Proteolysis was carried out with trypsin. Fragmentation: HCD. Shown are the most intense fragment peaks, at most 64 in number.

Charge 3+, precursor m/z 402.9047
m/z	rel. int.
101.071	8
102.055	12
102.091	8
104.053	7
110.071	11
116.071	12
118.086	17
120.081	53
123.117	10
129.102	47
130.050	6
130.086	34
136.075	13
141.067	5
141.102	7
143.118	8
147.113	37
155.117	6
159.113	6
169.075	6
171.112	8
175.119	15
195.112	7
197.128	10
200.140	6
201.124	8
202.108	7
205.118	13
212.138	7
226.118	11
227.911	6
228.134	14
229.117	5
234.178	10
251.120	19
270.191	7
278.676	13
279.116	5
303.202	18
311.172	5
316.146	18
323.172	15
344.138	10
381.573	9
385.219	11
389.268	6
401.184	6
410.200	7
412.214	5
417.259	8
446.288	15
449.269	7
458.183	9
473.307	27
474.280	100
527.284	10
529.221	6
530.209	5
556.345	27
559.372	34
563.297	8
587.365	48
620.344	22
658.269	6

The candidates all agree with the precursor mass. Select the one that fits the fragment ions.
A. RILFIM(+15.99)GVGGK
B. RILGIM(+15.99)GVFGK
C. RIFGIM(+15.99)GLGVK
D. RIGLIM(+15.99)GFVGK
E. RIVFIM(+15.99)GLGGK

Final answer: C, RIFGIM(+15.99)GLGVK.

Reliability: 99%
Identified fragments: imm. M (104.053), imm. F (120.081), y1-H2O (129.102), y1-NH3 (130.086), y1 (147.113), internal-GLG (228.134), b2 (270.191), y3 (303.202), prec-CH4SO+++ (381.573), a3 (389.268), b3 (417.259), a4 (446.288), y5 (473.307), b4 (474.280), y6-CH4SO (556.345), a5 (559.372), b5 (587.365), y6 (620.344)